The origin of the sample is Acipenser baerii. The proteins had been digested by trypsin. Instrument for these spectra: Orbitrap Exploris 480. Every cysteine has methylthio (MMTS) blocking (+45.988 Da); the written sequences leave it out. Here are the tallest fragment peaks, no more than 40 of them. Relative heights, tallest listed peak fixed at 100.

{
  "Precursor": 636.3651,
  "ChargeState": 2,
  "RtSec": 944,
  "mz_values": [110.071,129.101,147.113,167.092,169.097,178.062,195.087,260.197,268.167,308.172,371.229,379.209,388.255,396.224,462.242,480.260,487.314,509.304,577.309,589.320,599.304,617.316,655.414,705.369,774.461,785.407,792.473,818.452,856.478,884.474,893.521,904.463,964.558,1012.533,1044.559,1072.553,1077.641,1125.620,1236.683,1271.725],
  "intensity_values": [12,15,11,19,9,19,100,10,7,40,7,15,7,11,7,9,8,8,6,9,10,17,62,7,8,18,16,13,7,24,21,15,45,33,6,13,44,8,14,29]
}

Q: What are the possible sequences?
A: GHLATHPAVQLK
Estimated confidence: very high

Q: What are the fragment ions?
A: 110.071 = imm. H, 129.101 = y1-H2O, 147.113 = y1, 167.092 = a2, 169.097 = PA internal, 195.087 = b2, 260.197 = y2, 268.167 = PAV internal, 308.172 = b3, 371.229 = y3-NH3, 379.209 = b4, 388.255 = y3, 396.224 = PAVQ internal, 462.242 = b5-H2O, 480.260 = b5, 589.320 = a6, 599.304 = b6-H2O, 617.316 = b6, 655.414 = y6, 785.407 = b8, 792.473 = y7, 856.478 = a9, 884.474 = b9, 893.521 = y8, 964.558 = y9, 1012.533 = b10, 1077.641 = y10, 1125.620 = b11, 1271.725 = precursor

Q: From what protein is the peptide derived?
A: Vitellogenin-like (AOXY_G13922, A0AAD8G1Q3, Acipenser oxyrinchus), residues 1370 to 1381.